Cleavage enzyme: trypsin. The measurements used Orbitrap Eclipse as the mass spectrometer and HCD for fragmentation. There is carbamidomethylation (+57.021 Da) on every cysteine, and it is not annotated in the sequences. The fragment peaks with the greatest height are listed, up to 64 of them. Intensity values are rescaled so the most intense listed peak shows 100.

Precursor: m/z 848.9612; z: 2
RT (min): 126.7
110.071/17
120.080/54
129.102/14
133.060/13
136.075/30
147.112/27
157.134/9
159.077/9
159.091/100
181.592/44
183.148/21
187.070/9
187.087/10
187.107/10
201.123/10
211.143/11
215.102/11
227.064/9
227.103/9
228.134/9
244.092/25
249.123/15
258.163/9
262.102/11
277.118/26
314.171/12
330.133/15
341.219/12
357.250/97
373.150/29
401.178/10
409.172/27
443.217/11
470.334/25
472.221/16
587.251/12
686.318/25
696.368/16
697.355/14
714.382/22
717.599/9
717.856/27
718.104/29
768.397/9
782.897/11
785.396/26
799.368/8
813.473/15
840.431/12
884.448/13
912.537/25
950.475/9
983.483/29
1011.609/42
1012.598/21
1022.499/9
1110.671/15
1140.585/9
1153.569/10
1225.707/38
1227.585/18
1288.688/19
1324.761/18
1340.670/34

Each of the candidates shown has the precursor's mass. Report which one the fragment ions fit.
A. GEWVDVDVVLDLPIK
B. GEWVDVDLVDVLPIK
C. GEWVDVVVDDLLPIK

The answer is C.

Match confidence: firm
Peak annotations: 147.11 is y1 | 357.25 is y3 | 470.33 is y4 | 813.47 is y7 | 912.54 is y8 | 1011.61 is y9 | 1110.67 is y10 | 1225.71 is y11 | 1324.76 is y12 | 187.07 is b2 | 373.15 is b3 | 472.22 is b4 | 587.25 is b5 | 686.32 is b6 | 785.40 is b7 | 884.45 is b8 | 1227.59 is b11 | 1340.67 is b12 | 129.10 is y1-H2O | 159.08 is a2 | 183.15 is int(LP-CO) | 187.11 is int(VD-CO) | 211.14 is int(LP) | 215.10 is int(VD) | 314.17 is int(VDV) | 401.18 is int(WVD) | 443.22 is int(VDDL) | 159.09 is Imm-W